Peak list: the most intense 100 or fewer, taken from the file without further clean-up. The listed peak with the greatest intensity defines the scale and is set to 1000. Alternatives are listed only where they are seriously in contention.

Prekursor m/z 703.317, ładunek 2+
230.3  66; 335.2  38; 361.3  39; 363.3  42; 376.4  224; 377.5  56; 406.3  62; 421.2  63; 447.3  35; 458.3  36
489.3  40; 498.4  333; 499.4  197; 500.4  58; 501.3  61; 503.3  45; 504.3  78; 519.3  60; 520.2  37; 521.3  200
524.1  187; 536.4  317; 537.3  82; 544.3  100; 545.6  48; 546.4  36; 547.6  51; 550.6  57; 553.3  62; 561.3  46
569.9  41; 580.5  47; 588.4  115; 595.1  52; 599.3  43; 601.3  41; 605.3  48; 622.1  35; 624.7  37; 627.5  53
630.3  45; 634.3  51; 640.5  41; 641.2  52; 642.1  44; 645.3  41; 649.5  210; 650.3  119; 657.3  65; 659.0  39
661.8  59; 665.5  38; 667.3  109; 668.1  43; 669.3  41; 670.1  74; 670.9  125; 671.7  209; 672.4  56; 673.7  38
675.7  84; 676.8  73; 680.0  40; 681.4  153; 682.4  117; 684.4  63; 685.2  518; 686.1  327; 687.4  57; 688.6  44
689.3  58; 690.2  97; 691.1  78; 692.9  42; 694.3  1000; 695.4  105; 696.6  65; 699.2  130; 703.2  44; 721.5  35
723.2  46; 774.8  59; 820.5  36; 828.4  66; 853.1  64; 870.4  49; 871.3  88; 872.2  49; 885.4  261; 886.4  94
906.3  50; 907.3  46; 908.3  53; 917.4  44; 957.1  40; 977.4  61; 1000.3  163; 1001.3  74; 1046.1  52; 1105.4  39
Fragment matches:
ion	m/z
b3	335.2
y1	376.4
y1 13C	377.5
b4	406.3
b5-H2O	503.3
y2-NH3	519.3
b5	521.3
y2	536.4
y2 13C	537.3
b6-NH3	561.3
y3-H2O	681.4
b7-H2O	689.3
b7-NH3	690.2
precursor-H2O++	694.3
y3	699.2
y4	828.4
b8	870.4
y5	885.4
y5 13C	886.4
y6	1000.3
y6 13C	1001.3
Top candidate: YGNADGEYC(cam)K(tmt) (99%)
Calculated monoisotopic mass: 1404.6183 Da | Share of listed intensity explained: 35% | Protein match: 72 kDa type IV collagenase (Mmp2, P33434) | Precursor neutral mass: 1404.619 Da | Residues whose order the peaks leave open: Y1-N3

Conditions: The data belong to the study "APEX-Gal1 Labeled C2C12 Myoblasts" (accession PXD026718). The sample under study is from Mus musculus. Conditions of this sample: strain: C2C12; material: myoblast cells; treatment: APEX-galectin-1 proximity labeling; extract: streptavidin enrichment of biotinylated proteins. The protease used was trypsin. Recorded with CID fragmentation (instrument: Orbitrap Fusion). Expect fragment mass errors of up to 0.5 m/z.